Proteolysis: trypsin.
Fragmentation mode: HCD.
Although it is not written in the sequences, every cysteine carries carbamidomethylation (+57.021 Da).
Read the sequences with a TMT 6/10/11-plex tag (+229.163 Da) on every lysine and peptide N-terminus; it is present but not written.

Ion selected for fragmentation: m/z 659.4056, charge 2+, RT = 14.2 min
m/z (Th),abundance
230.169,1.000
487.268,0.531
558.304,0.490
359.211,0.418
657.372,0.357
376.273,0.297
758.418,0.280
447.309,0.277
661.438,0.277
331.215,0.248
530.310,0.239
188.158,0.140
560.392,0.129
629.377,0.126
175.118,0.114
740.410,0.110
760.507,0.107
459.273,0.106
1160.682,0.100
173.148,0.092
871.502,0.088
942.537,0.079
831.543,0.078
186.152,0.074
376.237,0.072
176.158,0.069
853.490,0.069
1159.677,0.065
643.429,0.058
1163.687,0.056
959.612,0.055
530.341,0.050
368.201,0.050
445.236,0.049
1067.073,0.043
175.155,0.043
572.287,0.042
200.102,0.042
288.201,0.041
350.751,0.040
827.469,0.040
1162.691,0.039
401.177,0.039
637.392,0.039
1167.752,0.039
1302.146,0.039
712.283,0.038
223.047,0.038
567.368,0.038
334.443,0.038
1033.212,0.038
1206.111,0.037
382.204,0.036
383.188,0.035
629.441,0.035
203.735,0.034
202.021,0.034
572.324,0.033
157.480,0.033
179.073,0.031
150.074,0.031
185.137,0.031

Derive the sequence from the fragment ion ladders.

The 2+ precursor at m/z 659.4056 corresponds to a neutral mass of 1316.797 Da.

In the y series, reading runs from the C-terminus and begins at water plus a proton (19.018):
y1 376.273: +357.255 = K(+229.16)
y2 447.309: +71.036 = A
y3 560.392: +113.083 = L/I
y4 661.438: +101.046 = T
y5 760.507: +99.069 = V
y6 831.543: +71.036 = A
From the end of the y ladder to the whole peptide (MH+): 486.26 = a gap (could be A + W, or C(+57.02) + P, or E + Q, after taking off the terminal +229.16, in either order)

In the b series, reading runs from the N-terminus and begins at a proton (1.007):
b1 359.211: +358.204 = E with the terminal +229.16
b2 487.268: +128.057 = Q
b3 558.304: +71.036 = A
b4 657.372: +99.068 = V
b5 758.418: +101.046 = T
b6 871.502: +113.084 = L/I
b7 942.537: +71.035 = A
From the last b ion up to MH+ less water: 357.26 = K(+229.16)

The matched sequence, EQAVTLAK, has a theoretical mass of 1316.807 Da. The ladders do not distinguish L from I.

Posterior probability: 99%
Fragment ions: 230.17: intact tag, 487.27: b2, 558.30: b3, 359.21: b1, 657.37: b4, 376.27: y1, 758.42: b5, 447.31: y2, 661.44: y4, 331.22: a1, 530.31: a3, 560.39: y3, 629.38: a4, 740.41: b5-H2O, 760.51: y5, 459.27: a2, 871.50: b6, 942.54: b7, 831.54: y6, 853.49: b6-H2O, 643.43: y4-H2O, 200.10: int. QA